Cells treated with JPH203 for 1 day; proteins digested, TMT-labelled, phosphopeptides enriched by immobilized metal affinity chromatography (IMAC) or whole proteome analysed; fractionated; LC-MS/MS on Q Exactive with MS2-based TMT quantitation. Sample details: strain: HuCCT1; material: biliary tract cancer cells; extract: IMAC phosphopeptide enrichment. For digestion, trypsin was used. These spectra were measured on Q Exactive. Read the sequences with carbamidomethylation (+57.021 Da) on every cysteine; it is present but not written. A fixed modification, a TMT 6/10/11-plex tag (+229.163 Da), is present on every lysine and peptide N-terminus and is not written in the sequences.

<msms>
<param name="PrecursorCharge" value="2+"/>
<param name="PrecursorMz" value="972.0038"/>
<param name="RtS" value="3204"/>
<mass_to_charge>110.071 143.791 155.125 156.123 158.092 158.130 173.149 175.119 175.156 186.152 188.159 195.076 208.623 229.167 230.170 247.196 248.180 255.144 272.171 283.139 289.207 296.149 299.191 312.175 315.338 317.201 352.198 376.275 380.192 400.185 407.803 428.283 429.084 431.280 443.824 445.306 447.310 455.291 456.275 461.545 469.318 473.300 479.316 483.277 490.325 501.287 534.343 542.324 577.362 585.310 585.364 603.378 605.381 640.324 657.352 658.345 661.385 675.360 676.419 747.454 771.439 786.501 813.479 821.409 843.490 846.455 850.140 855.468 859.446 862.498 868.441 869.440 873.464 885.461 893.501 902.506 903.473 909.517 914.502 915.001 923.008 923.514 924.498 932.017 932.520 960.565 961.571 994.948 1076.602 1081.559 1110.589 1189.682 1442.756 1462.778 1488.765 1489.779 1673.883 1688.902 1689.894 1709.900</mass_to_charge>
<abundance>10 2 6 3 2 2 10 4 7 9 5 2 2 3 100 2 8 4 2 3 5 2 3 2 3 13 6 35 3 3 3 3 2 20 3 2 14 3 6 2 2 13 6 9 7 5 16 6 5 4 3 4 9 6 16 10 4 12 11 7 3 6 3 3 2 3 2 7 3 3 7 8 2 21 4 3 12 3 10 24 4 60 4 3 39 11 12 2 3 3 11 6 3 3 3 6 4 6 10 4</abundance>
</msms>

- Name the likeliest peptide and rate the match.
  1. SRS[Phospho]DIDVNAAASAK - firm

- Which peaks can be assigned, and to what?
  y1 at 376.275; y2 at 447.310; y3 at 534.343; y4 at 605.381; y5 at 676.419; y6 at 747.454; y8 at 960.565; b1 at 317.201; b2 at 473.300; y7-H2O at 843.490; b2-H2O at 455.291; b2-NH3 at 456.275; b3-H3PO4 at 542.324; b4-H3PO4 at 657.352; b6-H3PO4 at 885.461; b9-H3PO4 2+ at 585.310; a1 at 289.207; a2 at 445.306; precursor-H3PO4 2+ at 923.008; internal-DVNA at 400.185; intact tag at 230.170; y8 isotope at 961.571